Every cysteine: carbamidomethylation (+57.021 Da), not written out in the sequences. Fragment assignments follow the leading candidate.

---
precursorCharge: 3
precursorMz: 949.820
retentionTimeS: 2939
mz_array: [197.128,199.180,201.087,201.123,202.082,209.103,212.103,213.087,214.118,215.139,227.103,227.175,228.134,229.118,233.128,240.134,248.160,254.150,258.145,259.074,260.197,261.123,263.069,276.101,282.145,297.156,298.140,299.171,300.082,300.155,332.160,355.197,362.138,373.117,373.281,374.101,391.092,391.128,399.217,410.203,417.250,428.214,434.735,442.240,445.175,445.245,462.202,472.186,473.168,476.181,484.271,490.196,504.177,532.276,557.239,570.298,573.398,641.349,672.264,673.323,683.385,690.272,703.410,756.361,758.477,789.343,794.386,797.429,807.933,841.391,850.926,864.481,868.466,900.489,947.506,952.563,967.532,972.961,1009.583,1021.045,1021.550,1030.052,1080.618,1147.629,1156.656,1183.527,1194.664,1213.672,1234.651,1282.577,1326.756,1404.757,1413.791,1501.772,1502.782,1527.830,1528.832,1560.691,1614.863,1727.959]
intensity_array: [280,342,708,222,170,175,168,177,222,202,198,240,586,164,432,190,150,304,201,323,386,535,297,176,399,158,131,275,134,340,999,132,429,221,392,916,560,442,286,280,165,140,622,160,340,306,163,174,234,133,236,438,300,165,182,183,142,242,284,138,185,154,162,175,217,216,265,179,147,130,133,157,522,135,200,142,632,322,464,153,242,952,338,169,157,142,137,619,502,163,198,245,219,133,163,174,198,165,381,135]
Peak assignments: int(PYA) at 332.160; y20(2+) at 1030.052; b2 at 201.087; y12 at 1213.672; y10 at 1009.583; int(QM(+15.99)D) at 391.128; int(VQM(+15.99)D) at 490.196; int(M(+15.99)DV) at 362.138; b3-H2O at 282.145; y3 at 373.281; y2 at 260.197; y16 at 1614.863; b3 at 300.155; int(PYAL) at 445.245; b6-H2O at 672.264; b4-H2O at 410.203; int(AVQ) at 299.171; y20-NH3(2+) at 1021.550; y14 at 1413.791; y7 at 758.477; b7 at 789.343; int(SLG) at 258.145; y15 isotope at 1528.832; y13 at 1326.756; int(SLG-H2O) at 240.134; b5-H2O at 557.239; y15 at 1527.830; int(PYALS) at 532.276; y11 at 1156.656; y17(2+) at 864.481; b6 at 690.272; y20-H2O(2+) at 1021.045; y16(2+) at 807.933; y9 at 952.563; y5 at 573.398; b4 at 428.214; y17 at 1727.959
Best hit: EAVQM(+15.99)DVPYALSNSLGFGGHNASILLK
Estimated probability: 99%
Formula: C126H199N33O40S | Monoisotopic mass: 2846.4273 Da | Intensity explained: 42% | Backbone bonds with an ion: 18 of 26 | Stretches of unproven order: E1-A2, M5-D6, P8-A10, G19-H20, N21-A22, S23-I24, L26-K27

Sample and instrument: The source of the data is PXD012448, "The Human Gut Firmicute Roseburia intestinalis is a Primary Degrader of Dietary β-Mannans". The sample was obtained from Roseburia intestinalis L1-82. Sample conditions: strain: L1-82; genome: PRJNA30005; medium: YCFA with 0.5% glucose; time: mid-exponential phase. The peptides come from proteins digested with trypsin. The peptide ions were fragmented by HCD; the mass spectrometer was Q Exactive.